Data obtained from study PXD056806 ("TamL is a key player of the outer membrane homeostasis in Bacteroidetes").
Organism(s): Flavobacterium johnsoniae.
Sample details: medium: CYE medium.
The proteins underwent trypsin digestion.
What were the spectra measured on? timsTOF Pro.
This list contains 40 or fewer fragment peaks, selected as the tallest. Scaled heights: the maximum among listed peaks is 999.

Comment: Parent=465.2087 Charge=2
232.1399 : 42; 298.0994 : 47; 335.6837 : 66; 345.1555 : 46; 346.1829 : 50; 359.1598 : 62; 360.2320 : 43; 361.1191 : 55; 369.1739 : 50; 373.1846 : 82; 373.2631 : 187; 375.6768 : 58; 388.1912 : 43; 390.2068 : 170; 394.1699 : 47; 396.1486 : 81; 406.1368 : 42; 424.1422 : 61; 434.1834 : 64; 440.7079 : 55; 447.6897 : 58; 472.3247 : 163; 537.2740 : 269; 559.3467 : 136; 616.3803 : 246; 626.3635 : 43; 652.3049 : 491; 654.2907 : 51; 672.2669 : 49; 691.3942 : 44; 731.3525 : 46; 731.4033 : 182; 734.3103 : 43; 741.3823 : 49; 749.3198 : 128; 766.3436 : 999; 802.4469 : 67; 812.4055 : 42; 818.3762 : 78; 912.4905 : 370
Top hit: YNDFNTR
Estimated confidence: almost certain
Close rivals: none
Calculated monoisotopic mass: 928.4039 Da; Precursor mass error: -1.1 ppm; Bonds covered: 4 of 6; Measured neutral mass: 928.403 Da
Annotated peaks: [(373.1846, "y3-NH3"), (390.2068, "y3"), (537.2740, "y4"), (652.3049, "y5"), (749.3198, "y6-NH3"), (766.3436, "y6")]
Another precursor seems to contribute: QADGSVVVR (2+), giving y4 472.3247, y6 616.3803, y7 731.4033, y8 802.4469